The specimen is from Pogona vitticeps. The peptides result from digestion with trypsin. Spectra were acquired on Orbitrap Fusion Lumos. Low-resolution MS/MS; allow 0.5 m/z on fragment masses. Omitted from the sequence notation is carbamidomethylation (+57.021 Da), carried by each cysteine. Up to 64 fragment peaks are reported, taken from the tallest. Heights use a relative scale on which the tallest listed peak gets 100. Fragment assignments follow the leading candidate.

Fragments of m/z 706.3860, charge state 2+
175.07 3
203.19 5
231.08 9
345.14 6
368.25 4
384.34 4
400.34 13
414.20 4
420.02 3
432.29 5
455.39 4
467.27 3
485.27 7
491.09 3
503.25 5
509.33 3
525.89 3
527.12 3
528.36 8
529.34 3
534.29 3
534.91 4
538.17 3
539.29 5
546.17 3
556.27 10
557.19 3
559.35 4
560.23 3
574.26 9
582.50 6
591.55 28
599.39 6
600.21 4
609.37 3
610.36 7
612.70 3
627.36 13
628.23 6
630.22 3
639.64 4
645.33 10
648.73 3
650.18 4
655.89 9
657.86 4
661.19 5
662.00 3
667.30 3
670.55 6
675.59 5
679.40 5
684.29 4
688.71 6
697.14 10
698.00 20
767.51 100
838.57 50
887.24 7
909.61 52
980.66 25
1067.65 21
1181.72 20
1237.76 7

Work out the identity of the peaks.
175.07 [y1] | 400.34 [y3] | 528.36 [y4] | 599.39 [y5] | 670.55 [y6] | 767.51 [y7] | 384.34 [y7^2] | 838.57 [y8] | 909.61 [y9] | 455.39 [y9^2] | 980.66 [y10] | 1067.65 [y11] | 1181.72 [y12] | 591.55 [y12^2] | 655.89 [y13^2] | 231.08 [b2] | 345.14 [b3] | 432.29 [b4] | 503.25 [b5] | 574.26 [b6] | 645.33 [b7] | 1237.76 [b13] | 414.20 [b4-H2O] | 485.27 [b5-H2O] | 556.27 [b6-H2O] | 627.36 [b7-H2O] | 203.19 [a2] | 697.14 [precursor-H2O^2] | 529.34 [y4 iso1]

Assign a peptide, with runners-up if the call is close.
TENSAAAPAAKPKR
Match probability: 0.99

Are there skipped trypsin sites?
1 found, after K13.

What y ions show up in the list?
y1, y3, y4, y5, y6, y7, y8, y9, y10, y11, y12 and y13.

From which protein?
Histone H1.0 (H1-0, A0A6J0T411), residues 2 to 15.